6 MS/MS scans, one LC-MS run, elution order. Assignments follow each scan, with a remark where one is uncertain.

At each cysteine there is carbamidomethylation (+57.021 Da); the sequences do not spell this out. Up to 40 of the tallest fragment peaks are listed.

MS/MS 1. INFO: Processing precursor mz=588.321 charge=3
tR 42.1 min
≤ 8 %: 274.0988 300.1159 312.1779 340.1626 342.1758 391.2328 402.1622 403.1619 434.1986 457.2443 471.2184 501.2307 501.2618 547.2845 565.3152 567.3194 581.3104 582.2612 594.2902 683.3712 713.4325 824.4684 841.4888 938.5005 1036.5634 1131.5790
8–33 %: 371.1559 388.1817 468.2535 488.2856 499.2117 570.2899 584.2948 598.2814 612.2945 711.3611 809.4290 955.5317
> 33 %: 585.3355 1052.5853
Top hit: LPSDAQVPNQKPPFPK, probability 99%
Fragment matches:
300.1159 → int PSD
340.1626 → int PNQ
371.1559 → int PSDA
391.2328 → y3
402.1622 → int SDAQ
468.2535 → int PNQK
488.2856 → y4
499.2117 → int PSDAQ
585.3355 → y5
594.2902 → b6-H2O
598.2814 → int PSDAQV
612.2945 → b6
683.3712 → a7
711.3611 → b7
713.4325 → y6
824.4684 → y7-NH3
841.4888 → y7
938.5005 → y8-NH3
955.5317 → y8
1052.5853 → y9

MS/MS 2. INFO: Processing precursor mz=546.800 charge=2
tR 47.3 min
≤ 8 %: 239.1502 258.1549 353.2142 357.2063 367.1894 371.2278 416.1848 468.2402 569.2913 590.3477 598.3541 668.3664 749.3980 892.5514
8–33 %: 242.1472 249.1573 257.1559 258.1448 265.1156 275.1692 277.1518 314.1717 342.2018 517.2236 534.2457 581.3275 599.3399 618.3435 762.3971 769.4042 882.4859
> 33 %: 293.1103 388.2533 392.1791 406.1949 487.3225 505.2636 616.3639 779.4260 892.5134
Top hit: AELYEVLQK, probability 99%
Fragment matches:
242.1472 → int LQ
249.1573 → int LY-CO
258.1448 → y2-NH3
265.1156 → int YE-CO
275.1692 → y2
277.1518 → int LY
293.1103 → int YE
314.1717 → b3
342.2018 → int EVL
371.2278 → y3-NH3
388.2533 → y3
392.1791 → int YEV
406.1949 → int ELY
487.3225 → y4
505.2636 → int LYEV
598.3541 → y5-H2O
599.3399 → y5-NH3
616.3639 → y5
762.3971 → y6-NH3
779.4260 → y6
892.5134 → y7
Apparently also in the isolation window: LPITVTSYAK (2+, m/z 546.82): y4 468.2402, y5 569.2913, y7 769.4042, y8 882.4859

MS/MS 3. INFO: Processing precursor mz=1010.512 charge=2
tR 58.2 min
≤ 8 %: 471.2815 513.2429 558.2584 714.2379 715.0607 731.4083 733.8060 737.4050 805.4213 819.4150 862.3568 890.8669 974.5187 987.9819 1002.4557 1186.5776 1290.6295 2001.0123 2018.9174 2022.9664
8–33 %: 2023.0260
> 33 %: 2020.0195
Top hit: HSGYIFIQTNQPIYNPK, probability 60%
Fragment matches:
558.2584 → b5
731.4083 → y6
2020.0195 → parent

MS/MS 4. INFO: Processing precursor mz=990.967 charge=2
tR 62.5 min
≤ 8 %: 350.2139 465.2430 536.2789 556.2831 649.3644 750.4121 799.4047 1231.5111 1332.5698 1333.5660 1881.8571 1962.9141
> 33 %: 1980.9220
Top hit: VHLDAITSDDDGSVYAFR, probability 90%
Fragment matches:
350.2139 → b3
465.2430 → b4
536.2789 → b5
556.2831 → y4
649.3644 → b6
750.4121 → b7
799.4047 → y7
1231.5111 → y11
1332.5698 → y12
1333.5660 → y12 isotope
1881.8571 → y17
1980.9220 → parent

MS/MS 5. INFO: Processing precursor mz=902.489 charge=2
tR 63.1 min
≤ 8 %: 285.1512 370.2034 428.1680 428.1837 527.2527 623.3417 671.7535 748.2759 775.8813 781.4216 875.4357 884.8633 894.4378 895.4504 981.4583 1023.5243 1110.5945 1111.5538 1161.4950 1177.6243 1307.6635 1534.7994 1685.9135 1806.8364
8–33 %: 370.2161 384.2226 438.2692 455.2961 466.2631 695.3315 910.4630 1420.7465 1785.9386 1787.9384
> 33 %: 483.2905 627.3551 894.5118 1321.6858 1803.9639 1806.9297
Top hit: VGINVPNSEPGIPQNLR, probability 90%
Fragment matches:
384.2226 → b4
455.2961 → a5
466.2631 → b5-NH3
483.2905 → b5
627.3551 → y5
781.4216 → b8
894.5118 → y8
910.4630 → b9
1110.5945 → y10
1177.6243 → b12
1321.6858 → y12
1420.7465 → y13
1534.7994 → y14
1803.9639 → parent

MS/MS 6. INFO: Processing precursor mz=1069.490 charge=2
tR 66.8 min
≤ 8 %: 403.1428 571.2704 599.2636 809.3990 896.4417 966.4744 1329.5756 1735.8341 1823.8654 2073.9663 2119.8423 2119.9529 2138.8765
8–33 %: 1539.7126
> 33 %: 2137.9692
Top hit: GEESPVPLSEM[+15.9949]PASCGFSLK, probability 90%
Fragment matches:
403.1428 → b4
571.2704 → a6
599.2636 → b6
809.3990 → b8
896.4417 → b9
966.4744 → y9
1329.5756 → y12
1539.7126 → y14
1735.8341 → y16
2137.9692 → parent

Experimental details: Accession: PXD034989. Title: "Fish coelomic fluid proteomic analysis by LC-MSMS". enzyme=trypsin. Instrument: timsTOF Pro.